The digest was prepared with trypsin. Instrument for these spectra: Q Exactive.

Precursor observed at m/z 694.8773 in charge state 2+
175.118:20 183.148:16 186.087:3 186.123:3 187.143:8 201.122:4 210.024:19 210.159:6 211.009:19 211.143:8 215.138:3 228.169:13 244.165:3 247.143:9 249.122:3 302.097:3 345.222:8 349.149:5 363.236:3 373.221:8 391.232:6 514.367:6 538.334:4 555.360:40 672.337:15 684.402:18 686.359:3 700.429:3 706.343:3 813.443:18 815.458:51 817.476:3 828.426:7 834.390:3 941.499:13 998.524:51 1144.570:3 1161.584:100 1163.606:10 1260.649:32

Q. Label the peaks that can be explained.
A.
175.12	y1
186.09	int GQ
210.16	b2-H2O
211.14	b2-NH3
228.17	b2
345.22	y3
349.15	int YGQ
363.24	a3
373.22	b3-H2O
391.23	b3
538.33	y5-NH3
555.36	y5
684.40	y6
686.36	parent-NH3^2
813.44	y7
834.39	b7
941.50	y8
998.52	y9
1161.58	y10
1260.65	y11

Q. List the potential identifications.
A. KVYGQEEPLGLR
Confidence: secure, 99%
Close rivals: -

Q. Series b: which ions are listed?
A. b2, b3 and b7.

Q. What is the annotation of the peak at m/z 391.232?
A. m/z 391.232 is identified as b3, representing the first 3 residues (KVY), charge 1+.

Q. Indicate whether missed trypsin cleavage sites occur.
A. Yes, 1: after K1.